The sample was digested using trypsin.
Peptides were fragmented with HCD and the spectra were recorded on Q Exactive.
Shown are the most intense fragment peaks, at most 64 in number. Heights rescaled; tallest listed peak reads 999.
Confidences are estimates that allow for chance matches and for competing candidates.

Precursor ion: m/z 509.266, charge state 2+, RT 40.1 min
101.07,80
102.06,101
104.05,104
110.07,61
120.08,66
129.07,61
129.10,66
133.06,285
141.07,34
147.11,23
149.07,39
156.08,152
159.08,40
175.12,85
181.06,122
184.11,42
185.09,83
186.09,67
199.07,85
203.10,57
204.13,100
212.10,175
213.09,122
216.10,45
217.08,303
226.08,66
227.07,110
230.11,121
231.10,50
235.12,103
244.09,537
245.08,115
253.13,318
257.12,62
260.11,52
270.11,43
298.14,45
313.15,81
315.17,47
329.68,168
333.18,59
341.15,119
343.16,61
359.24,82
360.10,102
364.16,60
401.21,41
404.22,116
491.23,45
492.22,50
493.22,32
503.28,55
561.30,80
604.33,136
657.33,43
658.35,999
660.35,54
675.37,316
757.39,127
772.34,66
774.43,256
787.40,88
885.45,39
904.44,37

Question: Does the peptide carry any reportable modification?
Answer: No, there is none to report.

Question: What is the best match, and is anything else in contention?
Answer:
#1 DQVATVAEGK	0.99

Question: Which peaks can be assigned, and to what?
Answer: 101.07 -> imm(Q) | 102.06 -> imm(E) | 129.10 -> y1-H2O | 147.11 -> y1 | 204.13 -> y2 | 216.10 -> a2 | 226.08 -> b2-H2O | 227.07 -> b2-NH3 | 244.09 -> b2 | 315.17 -> a3 | 333.18 -> y3 | 343.16 -> b3 | 404.22 -> y4 | 503.28 -> y5 | 604.33 -> y6 | 675.37 -> y7 | 774.43 -> y8